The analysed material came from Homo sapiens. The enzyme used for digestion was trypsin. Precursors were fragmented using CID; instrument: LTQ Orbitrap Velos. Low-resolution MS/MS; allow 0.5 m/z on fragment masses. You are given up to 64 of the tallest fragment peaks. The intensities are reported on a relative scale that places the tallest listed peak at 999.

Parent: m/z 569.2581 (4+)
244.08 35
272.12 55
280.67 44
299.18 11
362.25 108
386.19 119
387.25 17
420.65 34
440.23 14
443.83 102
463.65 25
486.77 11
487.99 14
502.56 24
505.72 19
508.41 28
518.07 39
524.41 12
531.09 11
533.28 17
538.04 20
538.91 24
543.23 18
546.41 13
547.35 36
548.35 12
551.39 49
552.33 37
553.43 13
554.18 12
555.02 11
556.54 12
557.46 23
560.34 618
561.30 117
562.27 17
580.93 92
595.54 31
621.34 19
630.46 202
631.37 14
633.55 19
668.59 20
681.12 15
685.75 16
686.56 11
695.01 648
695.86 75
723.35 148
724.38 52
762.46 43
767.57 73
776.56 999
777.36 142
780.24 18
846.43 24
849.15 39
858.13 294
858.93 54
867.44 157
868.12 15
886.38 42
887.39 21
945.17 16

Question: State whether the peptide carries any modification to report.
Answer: Yes, it carries propionamide on C15.

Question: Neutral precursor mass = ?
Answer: It comes to 2273.003 Da, via (m/z − 1.00728) × 4.

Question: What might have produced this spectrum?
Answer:
  TKEEYGHSEVVEYYC(+71.04)NPR (probable, 90%)

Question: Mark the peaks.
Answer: 272.12 y2; 280.67 y4++; 362.25 y5++; 386.19 y3; 387.25 y3 isotope; 443.83 y6++; 508.41 y7++; 560.34 y4; 561.30 y4 isotope; 580.93 b10++; 630.46 b11++; 695.01 b12++; 723.35 y5; 724.38 y5 isotope; 776.56 b13++; 858.13 b14++; 886.38 y6; 887.39 y6 isotope

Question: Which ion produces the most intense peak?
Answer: That's b13++ at m/z 776.56, in other words the first 13 residues (TKEEYGHSEVVEY), charge 2+.

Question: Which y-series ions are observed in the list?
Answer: y2, y3, y4, y5, y6 and y7.

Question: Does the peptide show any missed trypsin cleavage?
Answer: Yes, 1; the enzyme did not cut after K2.

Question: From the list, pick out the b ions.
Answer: b10, b11, b12, b13 and b14.